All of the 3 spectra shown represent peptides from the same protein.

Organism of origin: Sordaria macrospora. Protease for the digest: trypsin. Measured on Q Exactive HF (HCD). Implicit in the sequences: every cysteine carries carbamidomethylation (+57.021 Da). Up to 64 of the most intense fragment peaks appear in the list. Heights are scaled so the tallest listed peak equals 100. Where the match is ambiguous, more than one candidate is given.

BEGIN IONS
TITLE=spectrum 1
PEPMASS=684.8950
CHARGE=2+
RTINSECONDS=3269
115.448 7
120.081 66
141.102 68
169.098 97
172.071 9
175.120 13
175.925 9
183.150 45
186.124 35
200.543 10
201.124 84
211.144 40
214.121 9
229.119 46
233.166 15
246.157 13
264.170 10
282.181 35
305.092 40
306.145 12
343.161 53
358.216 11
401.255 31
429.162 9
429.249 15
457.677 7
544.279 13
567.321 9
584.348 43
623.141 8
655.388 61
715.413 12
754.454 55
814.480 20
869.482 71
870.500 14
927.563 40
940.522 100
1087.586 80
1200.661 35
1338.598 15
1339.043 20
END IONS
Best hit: APLFADVAPQLAR
Assignment confidence: 0.90
Alternatives: none
Labelled peaks:
- 175.12: y1
- 246.16: y2
- 584.35: y5
- 655.39: y6
- 754.45: y7
- 869.48: y8
- 940.52: y9
- 1087.59: y10
- 1200.66: y11
- 169.10: b2
- 282.18: b3
- 429.25: b4
- 567.32: y5-17
- 264.17: b3-18
- 141.10: a2
- 401.26: a4
- 183.15: PL-28 internal
- 211.14: PL internal
- 544.28: PLFAD internal
- 120.08: F immonium

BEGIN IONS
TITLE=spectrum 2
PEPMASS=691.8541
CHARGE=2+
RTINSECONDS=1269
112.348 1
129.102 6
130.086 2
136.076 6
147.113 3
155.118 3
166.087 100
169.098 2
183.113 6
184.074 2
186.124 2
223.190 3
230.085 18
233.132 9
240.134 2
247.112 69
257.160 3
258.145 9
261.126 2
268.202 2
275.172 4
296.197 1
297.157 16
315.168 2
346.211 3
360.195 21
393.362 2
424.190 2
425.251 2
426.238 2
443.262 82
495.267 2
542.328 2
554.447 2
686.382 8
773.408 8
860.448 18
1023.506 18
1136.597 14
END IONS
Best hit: VM(+15.99)IYSSGSVPAQK
Assignment confidence: 0.99
Alternatives: none
Labelled peaks:
- 147.11: y1
- 275.17: y2
- 346.21: y3
- 443.26: y4
- 542.33: y5
- 686.38: y7
- 773.41: y8
- 860.45: y9
- 1023.51: y10
- 1136.60: y11
- 247.11: b2
- 360.20: b3
- 129.10: y1-18
- 130.09: y1-17
- 257.16: y2-18
- 258.15: y2-17
- 425.25: y4-18
- 426.24: y4-17
- 183.11: b2-64
- 296.20: b3-64
- 169.10: PA internal
- 233.13: M(+15.99)I-28 internal
- 261.13: M(+15.99)I internal
- 297.16: PAQ internal
- 424.19: M(+15.99)IY internal
- 136.08: Y immonium

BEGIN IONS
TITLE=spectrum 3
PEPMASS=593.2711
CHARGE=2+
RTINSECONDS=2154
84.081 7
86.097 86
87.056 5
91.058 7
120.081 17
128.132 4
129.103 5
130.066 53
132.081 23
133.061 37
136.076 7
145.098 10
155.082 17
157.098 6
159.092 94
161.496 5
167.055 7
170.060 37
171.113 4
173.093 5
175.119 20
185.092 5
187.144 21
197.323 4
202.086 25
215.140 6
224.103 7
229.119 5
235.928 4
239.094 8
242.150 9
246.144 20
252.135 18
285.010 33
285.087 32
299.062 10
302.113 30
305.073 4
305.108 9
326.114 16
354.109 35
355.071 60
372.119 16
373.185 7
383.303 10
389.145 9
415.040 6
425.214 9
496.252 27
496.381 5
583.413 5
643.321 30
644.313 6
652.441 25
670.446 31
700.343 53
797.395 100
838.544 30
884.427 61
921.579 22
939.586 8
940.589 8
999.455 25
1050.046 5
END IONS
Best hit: WDSPGFASYR
Assignment confidence: 0.99
Alternatives: none
Labelled peaks:
- 175.12: y1
- 425.21: y3
- 496.25: y4
- 643.32: y5
- 700.34: y6
- 797.40: y7
- 884.43: y8
- 999.46: y9
- 302.11: b2
- 389.15: b3
- 373.19: PGFA internal
- 120.08: F immonium
- 136.08: Y immonium
- 159.09: W immonium

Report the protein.
Enolase-phosphatase E1 (UTR4, A0A8S8ZP40).

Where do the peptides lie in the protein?
WDSPGFASYR (41-50), APLFADVAPQLAR (100-112), VMIYSSGSVPAQK (121-133).

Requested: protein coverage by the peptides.
15% of the sequence (36 out of 234 residues).